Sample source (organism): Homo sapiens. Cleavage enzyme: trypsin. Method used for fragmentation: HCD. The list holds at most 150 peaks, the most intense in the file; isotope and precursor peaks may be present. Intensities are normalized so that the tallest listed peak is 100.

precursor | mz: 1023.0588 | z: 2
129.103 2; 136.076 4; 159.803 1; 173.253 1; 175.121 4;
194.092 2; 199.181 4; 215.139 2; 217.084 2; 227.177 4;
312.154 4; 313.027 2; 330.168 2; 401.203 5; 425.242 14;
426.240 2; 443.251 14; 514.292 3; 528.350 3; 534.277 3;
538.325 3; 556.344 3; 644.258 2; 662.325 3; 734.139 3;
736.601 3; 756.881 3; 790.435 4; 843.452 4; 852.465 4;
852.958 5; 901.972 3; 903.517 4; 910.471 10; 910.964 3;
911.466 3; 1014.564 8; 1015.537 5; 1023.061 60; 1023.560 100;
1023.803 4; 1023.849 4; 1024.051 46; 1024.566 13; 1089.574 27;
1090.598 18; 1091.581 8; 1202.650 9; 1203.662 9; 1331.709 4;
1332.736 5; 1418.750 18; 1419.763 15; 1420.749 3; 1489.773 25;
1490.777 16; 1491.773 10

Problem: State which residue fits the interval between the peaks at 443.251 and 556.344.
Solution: The step is 113.093; leucine or isoleucine (L/I) has residue mass 113.084 and matches it.

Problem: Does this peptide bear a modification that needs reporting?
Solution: No modifications to list.

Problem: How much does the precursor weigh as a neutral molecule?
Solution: From (m/z − 1.00728) × 2 we get 2044.103 Da.

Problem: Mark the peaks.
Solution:
  1023.56 prec^2 isotope
  1023.06 prec^2
  1089.57 y9
  1489.77 y13
  1418.75 y12
  1490.78 y13 isotope
  1419.76 y12 isotope
  443.25 b4
  425.24 b4-H2O
  1491.77 y13 2nd isotope
  1202.65 y10
  1203.66 y10 isotope
  1014.56 prec-NH3^2
  1015.54 y8-NH3
  401.20 int(DTIA)
  199.18 a2
  843.45 b8
  790.44 y6
  175.12 y1
  227.18 b2
  852.47 y15^2
  1331.71 y11
  903.52 y7
  662.33 y5
  556.34 b5
  534.28 y4
  538.33 b5-H2O
  330.17 int(IDT)
  217.08 int(DT)
  215.14 int(TI)

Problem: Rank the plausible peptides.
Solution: LIDTIASEIGELKQEMVR [99%]

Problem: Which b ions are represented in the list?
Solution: b2, b4, b5 and b8.

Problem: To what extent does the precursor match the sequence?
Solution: Theory gives m/z 1023.0510; the error is then +7.6 ppm.

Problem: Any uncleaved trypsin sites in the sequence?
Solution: 1 found, after K13.